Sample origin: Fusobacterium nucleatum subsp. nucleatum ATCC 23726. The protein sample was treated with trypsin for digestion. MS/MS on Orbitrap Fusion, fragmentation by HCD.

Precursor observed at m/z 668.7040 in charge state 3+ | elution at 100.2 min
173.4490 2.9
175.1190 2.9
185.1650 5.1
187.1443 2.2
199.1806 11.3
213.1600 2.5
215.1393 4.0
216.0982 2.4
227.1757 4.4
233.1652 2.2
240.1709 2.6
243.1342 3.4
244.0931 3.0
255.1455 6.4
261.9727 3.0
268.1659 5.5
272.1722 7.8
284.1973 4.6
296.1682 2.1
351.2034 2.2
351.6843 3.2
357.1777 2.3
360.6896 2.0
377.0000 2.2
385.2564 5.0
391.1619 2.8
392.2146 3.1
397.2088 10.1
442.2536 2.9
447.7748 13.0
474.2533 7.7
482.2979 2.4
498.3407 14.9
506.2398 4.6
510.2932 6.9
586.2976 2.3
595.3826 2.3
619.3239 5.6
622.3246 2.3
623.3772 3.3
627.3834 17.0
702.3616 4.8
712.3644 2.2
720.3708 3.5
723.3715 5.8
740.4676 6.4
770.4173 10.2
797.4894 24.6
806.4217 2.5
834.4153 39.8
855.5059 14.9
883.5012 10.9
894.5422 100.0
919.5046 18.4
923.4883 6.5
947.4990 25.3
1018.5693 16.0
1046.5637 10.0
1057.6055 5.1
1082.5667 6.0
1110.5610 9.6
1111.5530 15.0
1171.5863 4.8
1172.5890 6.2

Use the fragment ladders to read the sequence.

Precursor (3+) at m/z 668.7040: neutral mass 2003.090 Da.

y ions, from the C-terminus, starting at water plus a proton (19.018):
y1 175.1190: +156.1012 = R
y2 272.1722: +97.0532 = P
y3 385.2564: +113.0842 = L/I
y4 498.3407: +113.0843 = L/I
y5 627.3834: +129.0427 = E
y6 740.4676: +113.0842 = L/I
y7 797.4894: +57.0218 = G
y8 894.5422: +97.0528 = P
y9 1057.6055: +163.0633 = Y
MH+ - last y ion: 946.49 = a stretch that the mass alone does not identify

We read the b series from the N-terminus, starting from a proton (1.007):
b? 506.2398: +505.2325 = a stretch that the mass alone does not identify
b? 619.3239: +113.0841 = L/I
b? 720.3708: +101.0469 = T
b? 834.4153: +114.0445 = N
b? 947.4990: +113.0837 = L/I
b? 1110.5610: +163.0620 = Y

Partial sequence: <gap 505.2325>LTNLYPGLELLPR. Mass does not tell L from I, so L stands for either.

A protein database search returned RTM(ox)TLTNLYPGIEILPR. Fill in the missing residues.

505.2325: RTM(ox)T, 505.232 by calculation
The peptide's calculated mass is 2003.087 Da.

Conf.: 99%
Fragment assignments:
175.12	y1
187.14	internal-TL-CO
199.18	internal-IL-CO
215.14	internal-TL
216.10	internal-TN
227.18	internal-IL
243.13	internal-IE
255.15	y2-NH3
268.17	internal-PGI
272.17	y2
351.68	b6-H2O++
360.69	b6++
385.26	y3
397.21	internal-PGIE
447.77	y8++
474.25	b8++
498.34	y4
506.24	b4
510.29	internal-PGIEI
619.32	b5
623.38	internal-PGIEIL
627.38	y5
702.36	b6-H2O
720.37	b6
740.47	y6
770.42	b7-CH4SO
797.49	y7
806.42	a7
834.42	b7
883.50	b8-CH4SO
894.54	y8
919.50	a8
947.50	b8
1046.56	b9-CH4SO
1057.61	y9
1082.57	a9
1110.56	b9